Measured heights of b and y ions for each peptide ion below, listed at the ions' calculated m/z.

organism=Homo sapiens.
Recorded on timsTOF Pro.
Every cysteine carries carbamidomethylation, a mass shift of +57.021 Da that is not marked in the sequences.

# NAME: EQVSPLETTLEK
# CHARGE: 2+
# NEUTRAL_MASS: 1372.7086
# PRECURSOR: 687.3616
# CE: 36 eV
258.11/62 = b2;
276.16/85 = y2;
357.18/94 = b3;
490.29/54 = y4;
591.33/45 = y5;
720.38/41 = y6;
783.39/19 = b7;
833.46/100 = y7;
930.51/75 = y8;
1017.55/93 = y9;
1116.61/54 = y10
END

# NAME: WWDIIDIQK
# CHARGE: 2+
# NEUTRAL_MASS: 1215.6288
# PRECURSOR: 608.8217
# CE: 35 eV
373.17/63 = b2;
388.26/90 = y3;
488.19/57 = b3;
503.28/100 = y4;
601.28/43 = b4;
616.37/72 = y5;
729.45/69 = y6;
844.48/61 = y7;
1030.56/67 = y8
END

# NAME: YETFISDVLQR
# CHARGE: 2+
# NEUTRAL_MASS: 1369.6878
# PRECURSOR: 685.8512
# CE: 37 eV
293.11/47 = b2;
394.16/42 = b3;
416.26/31 = y3;
515.33/24 = y4;
541.23/43 = b4;
630.36/44 = y5;
654.31/40 = b5;
717.39/100 = y6;
830.47/46 = y7;
977.54/36 = y8;
1078.59/25 = y9
END

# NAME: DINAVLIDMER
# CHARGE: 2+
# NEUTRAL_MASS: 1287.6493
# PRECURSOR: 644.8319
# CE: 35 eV
343.16/37 = b3;
414.20/80 = b4;
435.20/39 = y3;
513.27/26 = b5;
550.23/17 = y4;
626.35/36 = b6;
663.31/89 = y5;
776.40/100 = y6;
875.47/38 = y7;
946.50/25 = y8;
1060.55/32 = y9
END

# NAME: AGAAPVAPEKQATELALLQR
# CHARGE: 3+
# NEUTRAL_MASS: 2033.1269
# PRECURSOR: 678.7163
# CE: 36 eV
271.14/47 = b4;
416.26/56 = y3;
467.26/56 = b6;
529.35/48 = y4;
538.30/36 = b7;
600.38/64 = y5;
635.35/35 = b8;
635.88/44 = y11^2;
713.47/33 = y6;
748.93/89 = y13^2;
784.44/60 = y14^2;
842.51/37 = y7;
882.50/100 = y16^2;
943.56/31 = y8;
982.05/32 = y19^2;
1014.59/30 = y9;
1020.55/25 = b11;
1142.65/12 = y10;
1496.84/5 = y13
END

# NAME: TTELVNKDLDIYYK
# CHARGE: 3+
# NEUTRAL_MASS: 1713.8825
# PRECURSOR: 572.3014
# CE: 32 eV
310.18/100 = y2;
332.15/29 = b3;
473.24/41 = y3;
586.32/54 = y4;
635.84/45 = y10^2;
692.38/61 = y11^2;
701.35/53 = y5;
807.42/34 = y13^2;
814.43/28 = y6;
929.46/31 = y7;
1171.60/35 = y9
END

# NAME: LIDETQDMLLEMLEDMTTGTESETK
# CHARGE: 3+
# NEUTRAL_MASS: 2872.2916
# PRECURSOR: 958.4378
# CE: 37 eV
248.16/78 = y2;
464.24/100 = y4;
694.33/70 = y6;
751.35/88 = y7;
852.39/58 = y8;
953.44/69 = y9;
964.45/75 = y17^2;
1059.50/82 = b9;
1199.51/60 = y11;
1266.56/45 = y22^2;
1328.55/66 = y12
END

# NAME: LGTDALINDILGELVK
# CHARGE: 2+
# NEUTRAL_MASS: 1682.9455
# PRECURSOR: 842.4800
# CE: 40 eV
359.27/8 = y3;
387.19/64 = b4;
458.22/53 = b5;
571.31/71 = b6;
658.41/36 = y6;
684.39/45 = b7;
771.50/100 = y7;
798.44/39 = b8;
886.52/50 = y8;
913.46/35 = b9;
1000.57/40 = y9;
1139.63/11 = b11;
1226.74/31 = y11;
1325.69/46 = b13;
1438.78/40 = b14
END

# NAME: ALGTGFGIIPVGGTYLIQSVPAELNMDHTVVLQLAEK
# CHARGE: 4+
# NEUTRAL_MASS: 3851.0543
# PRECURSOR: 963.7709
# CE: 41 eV
343.20/81 = b4;
400.22/56 = b5;
547.29/47 = b6;
692.37/42 = y12^2;
701.42/8 = y6;
717.39/100 = b8;
830.48/59 = b9;
905.97/66 = y16^2;
954.50/71 = y17^2;
1000.60/61 = y9;
1004.03/53 = y18^2;
1026.60/76 = b11;
1047.55/54 = y19^2;
1111.58/47 = y20^2;
1168.12/8 = y21^2;
1224.66/34 = y22^2;
1517.84/25 = b16
END